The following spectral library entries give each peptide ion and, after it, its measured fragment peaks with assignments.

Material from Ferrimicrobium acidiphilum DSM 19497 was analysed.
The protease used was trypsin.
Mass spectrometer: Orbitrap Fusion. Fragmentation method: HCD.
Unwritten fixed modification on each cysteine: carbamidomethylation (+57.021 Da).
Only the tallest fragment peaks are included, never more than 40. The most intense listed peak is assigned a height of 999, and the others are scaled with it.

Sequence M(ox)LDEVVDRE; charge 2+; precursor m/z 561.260
- 109.757 | 134
- 112.050 | 391
- 173.384 | 457
- 231.987 | 199
- 233.132 | 324 [a2]
- 261.126 | 282 [b2]
- 333.661 | 299
- 402.121 | 268
- 451.499 | 226
- 487.534 | 229
- 493.241 | 205
- 511.384 | 219
- 518.258 | 560 [y4]
- 529.261 | 280 [p-64(2+)]
- 617.324 | 375 [y5]
- 746.368 | 360 [y6]
- 861.395 | 999 [y7]
Probability correct: 99%

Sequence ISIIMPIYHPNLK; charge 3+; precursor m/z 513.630
- 130.602 | 12 [y2(2+)]
- 169.133 | 39
- 173.113 | 17
- 173.128 | 210 [a2]
- 173.409 | 23
- 183.112 | 23 [b2-18]
- 183.148 | 58 [PI-28 internal]
- 199.180 | 93 [II-28 internal]
- 201.104 | 24
- 201.123 | 238 [b2]
- 211.143 | 27 [PI internal]
- 217.136 | 95 [IM-28 internal]
- 217.157 | 19
- 227.175 | 150 [II internal]
- 245.131 | 32 [IM internal]
- 269.189 | 17
- 296.197 | 104 [b3-18]
- 314.207 | 235 [b3]
- 471.293 | 198 [y4]
- 483.277 | 19
- 491.280 | 678 [y8(2+)]
- 511.266 | 22 [PIYH internal]
- 556.799 | 365 [y9(2+)]
- 590.349 | 21
- 608.353 | 85 [y5]
- 613.343 | 44 [y10(2+)]
- 613.844 | 78
- 642.309 | 33
- 669.886 | 72 [y11(2+)]
- 713.402 | 70 [y12(2+)]
- 713.904 | 105 [y12(2+) M+1]
- 714.386 | 27
- 771.415 | 179 [y6]
- 835.449 | 42
- 884.500 | 74 [y7]
- 964.526 | 31 [y8-17]
- 981.552 | 999 [y8]
- 1112.591 | 203 [y9]
- 1225.680 | 57 [y10]
- 1226.678 | 71 [y10 M+1]
Probability correct: 99%

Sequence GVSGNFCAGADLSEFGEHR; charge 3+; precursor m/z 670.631
- 157.097 | 137 [b2]
- 175.108 | 784
- 216.098 | 476
- 233.128 | 185
- 246.145 | 999
- 261.124 | 176
- 317.183 | 308
- 334.138 | 115
- 418.230 | 363
- 448.219 | 189
- 476.216 | 203
- 503.240 | 124
- 545.242 | 115 [y9(2+)]
- 609.290 | 240 [y11(2+)]
- 609.777 | 140
- 645.309 | 358 [y5]
- 689.337 | 142
- 690.345 | 155
- 724.815 | 291 [y13(2+)]
- 774.362 | 140 [y6]
- 798.353 | 202 [y14(2+)]
- 798.856 | 219 [y14(2+) M+1]
- 836.468 | 128
- 851.427 | 200
- 861.395 | 346 [y7]
- 864.450 | 522
- 865.442 | 290
- 879.427 | 252
- 884.385 | 140
- 904.422 | 156
- 905.413 | 213
- 922.433 | 158
- 927.408 | 367 [y17(2+)]
- 974.462 | 132 [y8]
- 1077.489 | 115
- 1089.508 | 156 [y9]
- 1124.566 | 252
- 1138.576 | 244
- 1217.564 | 188 [y11]
- 1288.596 | 164 [y12]
Probability correct: 99%

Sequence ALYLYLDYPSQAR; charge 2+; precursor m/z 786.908
- 136.076 | 483 [Y immonium]
- 157.134 | 97 [a2]
- 185.129 | 128 [b2]
- 188.529 | 52
- 201.124 | 82
- 246.157 | 71 [y2]
- 249.160 | 209 [LY-28 internal]
- 277.155 | 149 [LY internal]
- 297.478 | 56
- 303.170 | 150
- 305.495 | 52
- 317.160 | 56
- 335.173 | 99
- 341.179 | 97
- 348.192 | 597 [b3]
- 390.237 | 115 [LYL internal]
- 399.817 | 61
- 440.219 | 90 [YLY internal]
- 461.277 | 166 [b4]
- 511.258 | 70
- 541.280 | 65 [y5-17]
- 557.815 | 73
- 558.304 | 498 [y5]
- 596.353 | 68
- 624.342 | 104 [b5]
- 695.407 | 60
- 700.846 | 71
- 708.391 | 80
- 721.366 | 857 [y6]
- 836.393 | 791 [y7]
- 901.534 | 316
- 949.474 | 786 [y8]
- 1064.603 | 409
- 1065.579 | 60
- 1112.539 | 999 [y9]
- 1114.621 | 190
- 1115.635 | 235
- 1211.668 | 245
- 1225.624 | 318 [y10]
- 1388.701 | 176 [y11]
Probability correct: 99%